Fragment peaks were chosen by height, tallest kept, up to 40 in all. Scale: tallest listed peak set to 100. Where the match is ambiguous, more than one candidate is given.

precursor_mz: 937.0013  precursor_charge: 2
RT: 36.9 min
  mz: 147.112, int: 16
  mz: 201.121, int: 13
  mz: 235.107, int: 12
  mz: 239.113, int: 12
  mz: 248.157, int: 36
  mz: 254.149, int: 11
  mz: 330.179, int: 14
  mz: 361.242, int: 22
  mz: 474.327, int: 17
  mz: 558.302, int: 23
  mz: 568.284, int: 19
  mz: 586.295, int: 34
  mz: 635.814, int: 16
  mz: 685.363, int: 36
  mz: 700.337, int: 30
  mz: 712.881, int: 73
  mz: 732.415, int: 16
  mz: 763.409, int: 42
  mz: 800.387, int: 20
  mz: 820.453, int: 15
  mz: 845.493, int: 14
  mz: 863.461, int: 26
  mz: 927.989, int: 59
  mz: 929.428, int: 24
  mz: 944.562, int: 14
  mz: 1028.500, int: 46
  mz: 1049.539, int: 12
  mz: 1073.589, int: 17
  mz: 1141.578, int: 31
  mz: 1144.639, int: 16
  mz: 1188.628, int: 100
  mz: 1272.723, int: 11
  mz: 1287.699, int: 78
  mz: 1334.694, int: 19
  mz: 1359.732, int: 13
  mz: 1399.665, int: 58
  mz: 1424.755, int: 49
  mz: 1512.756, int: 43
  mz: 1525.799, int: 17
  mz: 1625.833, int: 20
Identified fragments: 147.112 = y1 +K, 248.157 = y2 +T, 361.242 = y3 +L, 474.327 = y4 +L, 732.415 = y6 +EE, 845.493 = y7 +I, 944.562 = y8 +V, 1188.628 = y10 +DE, 1287.699 = y11 +V, 1424.755 = y12 +H, 712.881 = y12^2, 1525.799 = y13 +T, 763.409 = y13^2, 863.461 = y15^2 +SL, 235.107 = b2 +FS, 586.295 = b5 +LTH, 685.363 = b6 +V, 800.387 = b7 +D, 929.428 = b8 +E, 1028.500 = b9 +V, 1141.578 = b10 +I, 635.814 = b11^2 +E, 1399.665 = b12 +E, 700.337 = b12^2, 1512.756 = b13 +L, 1625.833 = b14 +L, 330.179 = b3-H2O, 568.284 = b5-H2O, 558.302 = a5, 927.989 = precursor-H2O^2, 201.121 = internal-SL, 239.113 = internal-TH
Candidate peptides:
1. FSLTHVDEVIEELLTK [high, 99%]
Theoretical neutral mass: 1871.9880 Da; Bonds covered: 15 of 15; Observed mass: 1871.988 Da; Order not shown by the fragments: none

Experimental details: The sample was prepared from Arabidopsis thaliana. Cleavage enzyme: trypsin.